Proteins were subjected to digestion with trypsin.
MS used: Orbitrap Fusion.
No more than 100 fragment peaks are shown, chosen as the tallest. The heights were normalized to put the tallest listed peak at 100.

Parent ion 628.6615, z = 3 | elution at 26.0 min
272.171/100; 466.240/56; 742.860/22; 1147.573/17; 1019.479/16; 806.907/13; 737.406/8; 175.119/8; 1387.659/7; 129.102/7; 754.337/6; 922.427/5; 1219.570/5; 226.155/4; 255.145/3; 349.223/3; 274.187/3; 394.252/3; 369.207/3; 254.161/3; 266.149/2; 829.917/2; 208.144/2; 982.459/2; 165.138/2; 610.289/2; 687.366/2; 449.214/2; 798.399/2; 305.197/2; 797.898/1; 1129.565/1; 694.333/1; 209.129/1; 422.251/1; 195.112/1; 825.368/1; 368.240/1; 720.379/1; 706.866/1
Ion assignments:
| m/z | ion |
|---|---|
| 175.119 | y1 |
| 195.112 | internal PP |
| 208.144 | b2-H2O |
| 209.129 | b2-NH3 |
| 226.155 | b2 |
| 254.161 | y2-H2O |
| 255.145 | y2-NH3 |
| 266.149 | internal PPA |
| 272.171 | y2 |
| 305.197 | b3-H2O |
| 369.207 | y6²⁺ |
| 466.240 | internal DPPR |
| 720.379 | y6-NH3 |
| 737.406 | y6 |
| 797.898 | b16-H2O²⁺ |
| 798.399 | b16-NH3²⁺ |
| 806.907 | b16²⁺ |
| 829.917 | y16²⁺ |
| 1129.565 | b12-H2O |
| 1147.573 | b12 |
Assignment: KPPAPAGNGELDPPRDPR, fairly high
Molecular formula: C81H130N26O26 | Mass error: -1.2 ppm | Matched intensity: 71% | Bonds covered: 4 of 17 | Order not shown by the fragments: K1-P2, P3-D12, P13-D16